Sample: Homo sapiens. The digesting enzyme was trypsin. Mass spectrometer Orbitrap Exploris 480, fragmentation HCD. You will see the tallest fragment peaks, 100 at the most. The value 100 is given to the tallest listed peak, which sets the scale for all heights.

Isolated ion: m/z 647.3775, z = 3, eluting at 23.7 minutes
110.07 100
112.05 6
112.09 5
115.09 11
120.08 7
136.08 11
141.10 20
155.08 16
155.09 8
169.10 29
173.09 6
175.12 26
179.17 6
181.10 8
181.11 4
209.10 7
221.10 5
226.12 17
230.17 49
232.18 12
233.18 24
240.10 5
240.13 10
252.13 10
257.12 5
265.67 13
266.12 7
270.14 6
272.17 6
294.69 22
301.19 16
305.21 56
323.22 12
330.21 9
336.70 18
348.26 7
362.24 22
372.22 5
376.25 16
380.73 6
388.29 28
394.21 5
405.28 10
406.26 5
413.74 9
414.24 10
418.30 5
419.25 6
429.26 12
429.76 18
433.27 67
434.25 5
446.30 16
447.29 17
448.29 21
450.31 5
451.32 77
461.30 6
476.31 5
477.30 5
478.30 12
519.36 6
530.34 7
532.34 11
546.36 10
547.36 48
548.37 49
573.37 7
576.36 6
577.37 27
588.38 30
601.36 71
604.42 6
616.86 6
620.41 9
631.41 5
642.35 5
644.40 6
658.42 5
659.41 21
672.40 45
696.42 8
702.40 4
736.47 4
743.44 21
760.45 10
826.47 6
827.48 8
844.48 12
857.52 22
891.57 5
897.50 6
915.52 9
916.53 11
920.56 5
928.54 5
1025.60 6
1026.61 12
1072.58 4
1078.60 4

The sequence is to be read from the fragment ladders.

Neutral precursor mass: 1939.111 Da, from m/z 647.3775 at charge 3+.

y series, read from the C-terminus, beginning at water plus a proton (19.018):
y1 451.32: +432.30 = K(+304.21)
y2 588.38: +137.06 = H
y3 659.41: +71.03 = A
y5 857.52: +198.11 = a gap that could be P + T
Step from the final y ion to the whole peptide (MH+): 1082.60 = a gap, left open

Reading from the N-terminal end, the b series starts at a proton (1.007):
b1 362.24: +361.23 = G with the terminal +304.21
b2 433.27: +71.03 = A
b4 601.36: +168.09 = a gap that could be A + P
b5 672.40: +71.04 = A
b6 743.44: +71.04 = A
b7 844.48: +101.04 = T
b8 915.52: +71.04 = A

b 915.52 plus y 857.52 differs from the neutral mass plus two protons by 168.09 = a gap that could be A + P

The steps fix (tmtpro)-GA[168.09]AATA[168.09][198.11]AHK(tmtpro), where a mass stands for residues that they leave open.

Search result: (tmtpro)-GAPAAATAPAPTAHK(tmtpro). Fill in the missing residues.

168.09: PA, 168.090 by calculation
168.09: PA, 168.090 by calculation
198.11: PT, 198.100 by calculation
Calculated mass 1939.114 Da; observed 1939.111 Da.

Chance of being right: 99%
Fragment ions:
imm(H): 110.07
int APA: 240.13
int TAP-H2O: 252.13
int TAP: 270.14
y2++: 294.69
intact tag: 305.21
y3++: 330.21
b1: 362.24
y4-NH3++: 372.22
y4++: 380.73
a2: 405.28
y5++: 429.26
b2: 433.27
y1: 451.32
a4: 573.37
y2: 588.38
b4: 601.36
a5: 644.40
y3: 659.41
b5: 672.40
b6: 743.44
b7-H2O: 826.47
b7: 844.48
y5: 857.52
b8-H2O: 897.50
b8: 915.52